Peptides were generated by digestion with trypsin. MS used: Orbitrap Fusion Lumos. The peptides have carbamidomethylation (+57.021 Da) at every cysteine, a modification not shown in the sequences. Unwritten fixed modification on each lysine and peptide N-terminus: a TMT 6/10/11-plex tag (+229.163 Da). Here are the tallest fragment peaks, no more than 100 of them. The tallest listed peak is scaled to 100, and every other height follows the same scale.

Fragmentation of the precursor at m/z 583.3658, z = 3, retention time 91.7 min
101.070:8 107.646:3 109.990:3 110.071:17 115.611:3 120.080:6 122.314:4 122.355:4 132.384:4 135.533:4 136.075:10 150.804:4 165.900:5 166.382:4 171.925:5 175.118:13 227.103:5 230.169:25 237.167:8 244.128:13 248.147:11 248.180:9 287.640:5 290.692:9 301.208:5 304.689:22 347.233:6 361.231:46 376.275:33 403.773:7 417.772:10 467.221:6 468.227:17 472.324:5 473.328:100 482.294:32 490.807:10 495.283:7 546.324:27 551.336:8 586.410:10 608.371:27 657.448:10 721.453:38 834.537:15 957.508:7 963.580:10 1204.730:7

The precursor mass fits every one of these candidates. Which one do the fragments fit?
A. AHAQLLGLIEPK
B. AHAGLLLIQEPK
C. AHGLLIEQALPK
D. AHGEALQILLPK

Best fit: C
Matched b and y ions stand at 4 for A, 4 for B, 17 for C and 7 for D.

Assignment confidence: high
Identified fragments:
- 101.07: immonium Q
- 110.07: immonium H
- 230.17: cleaved tag
- 237.17: y2(2+)
- 248.15: b3(2+)
- 301.21: b1
- 304.69: b4(2+)
- 361.23: b5(2+)
- 376.28: y1
- 417.77: b6(2+)
- 473.33: y2
- 482.29: b7(2+)
- 495.28: b3
- 546.32: b8(2+)
- 586.41: y3
- 608.37: b4
- 657.45: y4
- 721.45: b5
- 834.54: b6
- 963.58: b7